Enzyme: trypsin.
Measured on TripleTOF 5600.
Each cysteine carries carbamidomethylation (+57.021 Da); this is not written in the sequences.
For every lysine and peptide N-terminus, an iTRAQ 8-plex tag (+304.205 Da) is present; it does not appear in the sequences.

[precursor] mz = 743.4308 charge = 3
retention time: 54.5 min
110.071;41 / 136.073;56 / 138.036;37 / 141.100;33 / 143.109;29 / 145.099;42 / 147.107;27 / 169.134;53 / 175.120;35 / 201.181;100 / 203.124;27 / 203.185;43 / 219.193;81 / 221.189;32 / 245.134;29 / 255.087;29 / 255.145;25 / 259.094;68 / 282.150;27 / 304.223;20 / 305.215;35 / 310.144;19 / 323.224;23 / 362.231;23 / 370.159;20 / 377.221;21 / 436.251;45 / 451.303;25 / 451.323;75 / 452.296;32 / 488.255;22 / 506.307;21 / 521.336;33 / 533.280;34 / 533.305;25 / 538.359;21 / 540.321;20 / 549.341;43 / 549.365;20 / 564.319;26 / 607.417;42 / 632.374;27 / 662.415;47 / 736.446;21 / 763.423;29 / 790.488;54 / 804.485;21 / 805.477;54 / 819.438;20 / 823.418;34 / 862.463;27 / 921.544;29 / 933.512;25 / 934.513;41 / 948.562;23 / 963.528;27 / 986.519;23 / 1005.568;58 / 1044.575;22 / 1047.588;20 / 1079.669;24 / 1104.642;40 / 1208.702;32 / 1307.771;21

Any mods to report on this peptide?
Nope.

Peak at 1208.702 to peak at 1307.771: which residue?
The gap equals 99.069 and corresponds to valine (V), which has a residue mass of 99.068.

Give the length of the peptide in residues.
13 residues.

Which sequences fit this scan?
MLIQMVETELEKR, 99%

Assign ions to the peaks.
175.120 → y1
305.215 → intact tag
436.251 → b1
521.336 → a2
540.321 → y6(2+)
549.341 → b2
607.417 → y2
662.415 → b3
790.488 → b4
1208.702 → y7
1307.771 → y8

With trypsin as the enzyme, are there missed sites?
Cleavage was missed after K12, for a total of 1.

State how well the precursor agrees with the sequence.
Calc. m/z 743.4249, error +7.9 ppm.

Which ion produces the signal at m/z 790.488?
It is b4 at m/z 790.488: the first 4 residues (MLIQ), charge 1+.

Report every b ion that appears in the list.
b1, b2, b3 and b4.